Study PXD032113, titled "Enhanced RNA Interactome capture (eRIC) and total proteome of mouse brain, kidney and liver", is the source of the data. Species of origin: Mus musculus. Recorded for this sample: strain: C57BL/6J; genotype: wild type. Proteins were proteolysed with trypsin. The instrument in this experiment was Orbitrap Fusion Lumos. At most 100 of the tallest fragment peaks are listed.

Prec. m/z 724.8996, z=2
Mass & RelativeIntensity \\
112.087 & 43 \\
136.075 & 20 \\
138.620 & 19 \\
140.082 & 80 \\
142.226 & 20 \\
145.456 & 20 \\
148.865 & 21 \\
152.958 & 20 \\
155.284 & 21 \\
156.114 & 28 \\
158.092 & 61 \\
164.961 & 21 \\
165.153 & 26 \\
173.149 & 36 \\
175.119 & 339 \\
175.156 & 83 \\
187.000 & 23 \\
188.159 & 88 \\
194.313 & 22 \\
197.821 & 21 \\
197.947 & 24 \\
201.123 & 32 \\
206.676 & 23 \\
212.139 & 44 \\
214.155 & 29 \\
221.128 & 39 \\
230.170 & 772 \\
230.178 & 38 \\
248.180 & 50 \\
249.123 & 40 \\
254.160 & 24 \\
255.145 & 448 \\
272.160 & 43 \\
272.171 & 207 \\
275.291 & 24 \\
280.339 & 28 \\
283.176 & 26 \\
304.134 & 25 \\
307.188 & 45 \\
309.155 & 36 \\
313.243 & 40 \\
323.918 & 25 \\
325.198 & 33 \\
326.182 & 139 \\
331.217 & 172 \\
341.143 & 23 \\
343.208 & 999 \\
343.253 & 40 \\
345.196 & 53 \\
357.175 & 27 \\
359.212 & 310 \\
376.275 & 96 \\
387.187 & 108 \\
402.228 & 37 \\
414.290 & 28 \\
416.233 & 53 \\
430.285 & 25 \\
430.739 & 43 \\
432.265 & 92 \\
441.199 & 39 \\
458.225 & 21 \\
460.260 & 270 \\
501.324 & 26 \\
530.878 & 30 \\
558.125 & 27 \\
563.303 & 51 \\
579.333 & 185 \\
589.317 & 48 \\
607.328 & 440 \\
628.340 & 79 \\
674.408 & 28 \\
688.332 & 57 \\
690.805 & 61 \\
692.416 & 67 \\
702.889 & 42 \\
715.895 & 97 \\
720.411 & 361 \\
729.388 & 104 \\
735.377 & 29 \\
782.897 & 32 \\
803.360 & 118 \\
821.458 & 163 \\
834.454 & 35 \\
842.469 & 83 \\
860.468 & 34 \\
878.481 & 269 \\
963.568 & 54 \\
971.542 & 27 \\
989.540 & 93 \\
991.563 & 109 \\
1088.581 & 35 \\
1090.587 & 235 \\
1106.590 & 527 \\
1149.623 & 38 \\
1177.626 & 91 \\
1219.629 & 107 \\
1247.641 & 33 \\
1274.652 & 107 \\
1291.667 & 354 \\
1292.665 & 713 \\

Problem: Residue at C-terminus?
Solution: It is arginine (R).

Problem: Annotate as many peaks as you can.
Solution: imm. R-NH3 at 112.09 | y1-NH3 at 158.09 | y1 at 175.12 | int. TF-CO at 221.13 | tag ion at 230.17 | int. TF at 249.12 | y2-H2O at 254.16 | y2-NH3 at 255.15 | int. ITG at 272.16 | y2 at 272.17 | y3-H2O at 325.20 | y3-NH3 at 326.18 | a1 at 331.22 | y3 at 343.21 | int. GLDA at 357.18 | b1 at 359.21 | int. TGLD at 387.19 | a2 at 432.27 | b2 at 460.26 | a3 at 579.33 | b3-H2O at 589.32 | b3 at 607.33 | y6 at 628.34 | a4 at 692.42 | precursor-H2O 2+ at 715.90 | b4 at 720.41 | y7 at 729.39 | b5 at 821.46 | y8 at 842.47 | b6-H2O at 860.47 | b6 at 878.48 | a7 at 963.57 | y9 at 989.54 | b7 at 991.56 | b8-H2O at 1088.58 | y10 at 1090.59 | b8 at 1106.59 | b9 at 1177.63

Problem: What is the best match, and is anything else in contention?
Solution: (tmt)-ETFITGLDAPR (0.99)

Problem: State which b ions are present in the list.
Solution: b1, b2, b3, b4, b5, b6, b7, b8 and b9.

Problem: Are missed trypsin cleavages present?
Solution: None were missed.